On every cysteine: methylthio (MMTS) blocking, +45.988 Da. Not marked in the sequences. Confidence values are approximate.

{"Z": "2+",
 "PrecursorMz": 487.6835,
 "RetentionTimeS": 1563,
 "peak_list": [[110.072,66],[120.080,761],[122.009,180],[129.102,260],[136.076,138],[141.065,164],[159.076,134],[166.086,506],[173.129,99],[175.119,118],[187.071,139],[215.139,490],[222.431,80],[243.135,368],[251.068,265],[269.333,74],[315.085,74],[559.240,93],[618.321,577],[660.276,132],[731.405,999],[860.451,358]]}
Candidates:
1. ADDKETCF [98%]
Elemental formula: C39H59N9O16S2 | Calculated mass: 973.3521 Da | Precursor mass error: +0.3 ppm | Share of listed intensity explained: 30% | Cleavages seen: 4 of 7 | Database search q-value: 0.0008 | Source protein: Albumin (ALB, P02768) | Protein positions: 585-592 | Protein's organism: Homo sapiens | Measured neutral mass: 973.352 Da | Termini: one end was not made by the enzyme
Interpreted peaks:
ion	m/z
Imm-F	120.08
a2	159.08
y1	166.09
b2	187.07
y2	315.09
b5	559.24
b6	660.28

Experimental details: The sample was obtained from Homo sapiens. The study tests whether human amniotic fluid glycoproteins bind the macrophage galactose-type C-type lectin (MGL, CLEC10A), a possible immunoregulatory route during pregnancy. Amniotic fluid proteins were isolated by MGL pull-down and by the GalNAc-binding lectins WFL and VVL, and identified by LC-MS/MS. MGL-isolated proteins were also separated by gel into fractions. Recorded for this sample: material: amniotic fluid. enzyme=trypsin. Instrument | Orbitrap Exploris 480.